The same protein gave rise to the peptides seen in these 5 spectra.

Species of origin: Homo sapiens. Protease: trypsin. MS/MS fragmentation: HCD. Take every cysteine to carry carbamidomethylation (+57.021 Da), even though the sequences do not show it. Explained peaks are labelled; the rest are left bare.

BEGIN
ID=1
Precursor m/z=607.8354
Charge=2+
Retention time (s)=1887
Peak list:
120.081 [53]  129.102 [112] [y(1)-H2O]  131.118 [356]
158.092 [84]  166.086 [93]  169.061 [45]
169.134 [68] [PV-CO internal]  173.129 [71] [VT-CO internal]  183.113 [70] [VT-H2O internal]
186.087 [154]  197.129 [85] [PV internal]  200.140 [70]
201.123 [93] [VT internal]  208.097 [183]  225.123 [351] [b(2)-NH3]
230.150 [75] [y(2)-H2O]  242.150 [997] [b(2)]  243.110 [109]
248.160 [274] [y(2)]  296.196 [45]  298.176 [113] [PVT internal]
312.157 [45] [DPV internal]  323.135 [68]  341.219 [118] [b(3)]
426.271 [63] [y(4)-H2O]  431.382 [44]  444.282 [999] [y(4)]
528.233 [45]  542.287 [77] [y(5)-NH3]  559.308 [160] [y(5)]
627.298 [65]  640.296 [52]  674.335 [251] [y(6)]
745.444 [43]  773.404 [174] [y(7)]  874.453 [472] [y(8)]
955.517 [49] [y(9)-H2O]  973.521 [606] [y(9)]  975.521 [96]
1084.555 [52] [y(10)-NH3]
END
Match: IQVTVDDPVTK
Conf.: 99%
Other possibilities: nothing close

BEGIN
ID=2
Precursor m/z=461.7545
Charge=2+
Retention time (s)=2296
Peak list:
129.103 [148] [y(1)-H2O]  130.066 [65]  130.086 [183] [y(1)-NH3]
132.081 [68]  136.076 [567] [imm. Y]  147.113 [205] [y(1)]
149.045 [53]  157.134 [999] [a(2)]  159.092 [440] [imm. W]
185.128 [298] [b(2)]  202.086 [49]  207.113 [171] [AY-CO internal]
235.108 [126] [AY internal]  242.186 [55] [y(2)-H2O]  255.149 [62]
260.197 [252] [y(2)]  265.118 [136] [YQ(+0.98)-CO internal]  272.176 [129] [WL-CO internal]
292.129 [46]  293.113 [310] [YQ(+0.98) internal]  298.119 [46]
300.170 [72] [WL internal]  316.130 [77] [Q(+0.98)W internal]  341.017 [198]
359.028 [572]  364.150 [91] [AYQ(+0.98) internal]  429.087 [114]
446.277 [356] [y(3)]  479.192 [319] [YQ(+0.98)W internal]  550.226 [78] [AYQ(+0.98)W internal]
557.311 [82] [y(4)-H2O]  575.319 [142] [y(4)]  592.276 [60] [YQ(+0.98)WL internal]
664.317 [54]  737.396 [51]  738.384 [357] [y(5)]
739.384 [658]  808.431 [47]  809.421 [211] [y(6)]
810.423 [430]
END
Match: LAYQ(+0.98)WLK
Conf.: 99%
Other possibilities: nothing close

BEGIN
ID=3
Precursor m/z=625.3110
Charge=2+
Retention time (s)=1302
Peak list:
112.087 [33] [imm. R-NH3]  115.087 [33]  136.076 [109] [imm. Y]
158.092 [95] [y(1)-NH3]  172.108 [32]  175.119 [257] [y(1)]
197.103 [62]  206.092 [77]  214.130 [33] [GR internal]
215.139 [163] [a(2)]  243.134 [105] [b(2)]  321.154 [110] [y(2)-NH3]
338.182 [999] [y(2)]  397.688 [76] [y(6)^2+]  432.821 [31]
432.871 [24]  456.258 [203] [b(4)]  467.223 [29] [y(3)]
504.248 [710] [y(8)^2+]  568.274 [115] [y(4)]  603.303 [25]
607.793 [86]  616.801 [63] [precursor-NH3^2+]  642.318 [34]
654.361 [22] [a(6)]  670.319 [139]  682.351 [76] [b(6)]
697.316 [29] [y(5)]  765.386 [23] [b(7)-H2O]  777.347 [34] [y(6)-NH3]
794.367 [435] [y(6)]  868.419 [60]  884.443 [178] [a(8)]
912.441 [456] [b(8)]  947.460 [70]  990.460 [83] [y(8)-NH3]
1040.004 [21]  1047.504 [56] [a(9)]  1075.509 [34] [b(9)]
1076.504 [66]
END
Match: LEGRPETEYR
Conf.: 99%
Other possibilities: nothing close

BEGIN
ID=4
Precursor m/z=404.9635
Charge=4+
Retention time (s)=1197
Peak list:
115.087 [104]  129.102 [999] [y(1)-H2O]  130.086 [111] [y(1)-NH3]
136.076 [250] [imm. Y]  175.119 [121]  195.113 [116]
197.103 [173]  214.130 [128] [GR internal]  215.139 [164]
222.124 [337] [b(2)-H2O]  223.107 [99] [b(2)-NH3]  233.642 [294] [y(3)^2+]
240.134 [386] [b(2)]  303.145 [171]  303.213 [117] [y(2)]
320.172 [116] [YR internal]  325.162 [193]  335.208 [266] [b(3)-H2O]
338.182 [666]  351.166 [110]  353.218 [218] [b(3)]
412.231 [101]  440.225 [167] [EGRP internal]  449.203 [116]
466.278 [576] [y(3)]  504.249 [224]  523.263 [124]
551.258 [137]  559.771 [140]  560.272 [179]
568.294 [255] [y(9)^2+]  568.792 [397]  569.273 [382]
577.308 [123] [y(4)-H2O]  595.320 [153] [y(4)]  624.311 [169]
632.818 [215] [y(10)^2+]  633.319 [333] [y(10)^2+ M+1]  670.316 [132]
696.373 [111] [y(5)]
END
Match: (-17.03)-QKLEGRPETEYRK
Conf.: 99%
Other possibilities: nothing close

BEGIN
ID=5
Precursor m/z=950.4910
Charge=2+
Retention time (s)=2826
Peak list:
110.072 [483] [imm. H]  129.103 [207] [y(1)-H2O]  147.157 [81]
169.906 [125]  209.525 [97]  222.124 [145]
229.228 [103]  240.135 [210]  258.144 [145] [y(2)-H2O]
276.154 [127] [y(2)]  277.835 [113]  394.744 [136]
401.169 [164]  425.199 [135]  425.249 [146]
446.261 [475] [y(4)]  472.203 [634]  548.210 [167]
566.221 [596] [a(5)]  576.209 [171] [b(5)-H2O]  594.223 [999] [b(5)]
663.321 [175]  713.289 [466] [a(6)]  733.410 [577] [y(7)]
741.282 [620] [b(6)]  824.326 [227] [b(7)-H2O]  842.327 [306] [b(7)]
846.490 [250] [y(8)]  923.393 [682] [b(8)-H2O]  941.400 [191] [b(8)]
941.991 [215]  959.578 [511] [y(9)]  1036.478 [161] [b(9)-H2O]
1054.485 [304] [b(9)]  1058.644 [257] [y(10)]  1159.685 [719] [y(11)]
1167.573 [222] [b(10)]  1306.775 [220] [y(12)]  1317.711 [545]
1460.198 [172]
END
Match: (-17.03)-QDETHFTVIITSVGLEK
Conf.: 99%
Other possibilities: nothing close

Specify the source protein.
HEPACAM family member 2 (HEPACAM2, A8MVW5).

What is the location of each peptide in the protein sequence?
IQVTVDDPVTK (138-148), LAYQWLK (178-184), QDETHFTVIITSVGLEK (325-341), QKLEGRPETEYRK (383-395), LEGRPETEYR (385-394).

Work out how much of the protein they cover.
Coverage = 48/462 residues = 10%.